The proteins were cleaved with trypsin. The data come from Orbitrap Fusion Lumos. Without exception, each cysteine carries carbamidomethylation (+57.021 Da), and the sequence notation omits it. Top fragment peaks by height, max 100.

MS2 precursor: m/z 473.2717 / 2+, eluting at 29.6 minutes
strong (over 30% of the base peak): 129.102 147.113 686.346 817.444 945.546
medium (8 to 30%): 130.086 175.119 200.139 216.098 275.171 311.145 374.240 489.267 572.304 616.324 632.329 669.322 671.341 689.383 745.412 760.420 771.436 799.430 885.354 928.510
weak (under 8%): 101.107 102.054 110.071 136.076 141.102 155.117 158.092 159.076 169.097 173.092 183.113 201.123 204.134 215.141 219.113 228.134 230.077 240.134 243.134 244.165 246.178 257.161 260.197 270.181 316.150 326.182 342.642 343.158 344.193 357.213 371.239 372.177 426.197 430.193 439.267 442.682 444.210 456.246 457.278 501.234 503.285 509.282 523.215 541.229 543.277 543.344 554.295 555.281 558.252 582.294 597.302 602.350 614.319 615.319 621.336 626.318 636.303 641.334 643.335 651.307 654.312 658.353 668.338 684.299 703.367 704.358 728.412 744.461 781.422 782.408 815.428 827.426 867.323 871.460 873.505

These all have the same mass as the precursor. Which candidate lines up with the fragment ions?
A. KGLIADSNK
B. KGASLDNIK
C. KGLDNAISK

Answer: B

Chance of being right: 0.99
Labelled peaks:
101.11 a1
129.10 y1-H2O
130.09 y1-NH3
147.11 y1
159.08 AS internal
169.10 b2-NH3
183.11 SL-H2O internal
201.12 SL internal
216.10 GAS internal
228.13 NI internal
230.08 DN internal
240.13 b3-NH3
257.16 b3
260.20 y2
316.15 SLD internal
326.18 b4-H2O
344.19 b4
357.21 y3-NH3
374.24 y3
430.19 SLDN internal
439.27 b5-H2O
456.25 LDNI internal
457.28 b5
489.27 y4
554.30 b6-H2O
555.28 b6-NH3
572.30 b6
602.35 y5
658.35 a7
668.34 b7-H2O
669.32 b7-NH3
686.35 b7
689.38 y6
760.42 y7
771.44 a8
781.42 b8-H2O
782.41 b8-NH3
799.43 b8
817.44 y8
Likely also present: AKLEEVAGK [z=2] - b2 200.14, y2 204.13, y3 275.17, y5 503.29, y6 632.33, y7 745.41, y8 873.51